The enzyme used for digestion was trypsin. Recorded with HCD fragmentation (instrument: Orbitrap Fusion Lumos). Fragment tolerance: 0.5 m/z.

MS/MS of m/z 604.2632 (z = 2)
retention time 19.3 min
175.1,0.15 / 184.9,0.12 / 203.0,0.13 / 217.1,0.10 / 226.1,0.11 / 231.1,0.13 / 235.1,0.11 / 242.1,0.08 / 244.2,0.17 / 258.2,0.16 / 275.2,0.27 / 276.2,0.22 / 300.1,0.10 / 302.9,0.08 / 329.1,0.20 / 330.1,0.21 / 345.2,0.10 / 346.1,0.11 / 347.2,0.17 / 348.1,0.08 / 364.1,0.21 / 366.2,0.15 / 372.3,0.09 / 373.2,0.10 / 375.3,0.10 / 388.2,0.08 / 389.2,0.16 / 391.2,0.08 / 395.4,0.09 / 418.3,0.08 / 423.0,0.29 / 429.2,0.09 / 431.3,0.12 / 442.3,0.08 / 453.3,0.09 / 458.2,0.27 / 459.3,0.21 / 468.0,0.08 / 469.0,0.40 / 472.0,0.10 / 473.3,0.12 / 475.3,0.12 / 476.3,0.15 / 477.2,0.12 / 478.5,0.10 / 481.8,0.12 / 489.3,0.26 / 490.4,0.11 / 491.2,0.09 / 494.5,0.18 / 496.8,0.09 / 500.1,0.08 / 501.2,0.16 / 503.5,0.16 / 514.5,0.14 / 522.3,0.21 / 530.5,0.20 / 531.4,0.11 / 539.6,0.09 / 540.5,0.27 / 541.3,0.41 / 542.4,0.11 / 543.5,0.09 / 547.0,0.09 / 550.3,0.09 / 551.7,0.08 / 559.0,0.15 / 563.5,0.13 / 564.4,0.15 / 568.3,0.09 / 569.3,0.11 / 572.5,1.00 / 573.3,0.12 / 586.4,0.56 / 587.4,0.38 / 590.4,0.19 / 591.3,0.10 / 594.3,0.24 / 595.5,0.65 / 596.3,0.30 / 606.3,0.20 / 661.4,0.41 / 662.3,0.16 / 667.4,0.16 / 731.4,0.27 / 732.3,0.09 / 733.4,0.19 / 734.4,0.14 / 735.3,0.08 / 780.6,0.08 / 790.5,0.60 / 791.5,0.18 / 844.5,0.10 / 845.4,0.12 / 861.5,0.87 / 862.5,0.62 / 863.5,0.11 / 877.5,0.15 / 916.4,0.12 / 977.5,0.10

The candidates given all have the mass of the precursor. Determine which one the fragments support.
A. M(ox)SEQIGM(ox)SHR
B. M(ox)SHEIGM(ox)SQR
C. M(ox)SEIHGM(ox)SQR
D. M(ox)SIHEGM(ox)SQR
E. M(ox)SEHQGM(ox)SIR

Pick C, M(ox)SEIHGM(ox)SQR. Matched b and y fragment ions: 7 for A, 9 for B, 12 for C, 7 for D and 9 for E.

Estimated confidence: very strong, 98%
Fragment ions: 175.1 y1, 594.3 y5, 731.4 y6, 844.5 y7, 235.1 b2, 364.1 b3, 217.1 b2-H2O, 346.1 b3-H2O, 595.5 prec-H2O++, 732.3 y6 isotope